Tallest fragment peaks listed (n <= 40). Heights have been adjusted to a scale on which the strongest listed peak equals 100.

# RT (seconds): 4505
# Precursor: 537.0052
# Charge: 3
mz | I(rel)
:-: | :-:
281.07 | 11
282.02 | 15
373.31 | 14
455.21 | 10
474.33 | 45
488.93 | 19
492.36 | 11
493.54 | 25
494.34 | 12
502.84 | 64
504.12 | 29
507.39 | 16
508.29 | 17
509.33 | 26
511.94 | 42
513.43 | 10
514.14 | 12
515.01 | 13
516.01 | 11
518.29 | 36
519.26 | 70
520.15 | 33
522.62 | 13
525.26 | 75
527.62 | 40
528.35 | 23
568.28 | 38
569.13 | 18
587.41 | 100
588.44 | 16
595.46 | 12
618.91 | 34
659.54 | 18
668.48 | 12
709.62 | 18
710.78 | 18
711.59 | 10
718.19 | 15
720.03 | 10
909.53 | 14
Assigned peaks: y5 (587.41) | b10-H2O²⁺ (502.84) | y4 (474.33) | b10²⁺ (511.94) | b11²⁺ (568.28) | b12²⁺ (618.91) | b5 (509.33) | b13-H2O²⁺ (659.54) | y5+i (588.44) | b14²⁺ (718.19) | b9 (909.53) | y3 (373.31) | b13²⁺ (668.48) | b5-NH3 (492.36) | b9²⁺ (455.21) | y13²⁺ (720.03)
Top hit: AVIKPIEGTILTVVR (firm)
Mods: none
Formula: C74H133N19O20
Theoretical neutral mass: 1607.9974 Da
Precursor error: -2.3 ppm
Intensity explained: 46%
Bond coverage: 8 of 14
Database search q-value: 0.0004
Taxon: Clostridioides difficile
Measured neutral mass: 1607.994 Da
Order not fixed by the main ion series: A1-V2, I3-P5, I6-T9

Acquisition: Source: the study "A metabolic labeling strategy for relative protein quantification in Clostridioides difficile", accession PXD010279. The sample was prepared from Clostridioides difficile 630. Experimental condition: strain: 630Δerm; material: cells; extract: cytosolic protein fraction; medium: brain heart infusion (BHI) complex medium; time: early stationary phase; internal standard: 15N-labelled cells grown on 15N-CDCM. Proteolysis: trypsin. Setup: LTQ Orbitrap Velos, CID. Fragment tolerance: 0.5 m/z.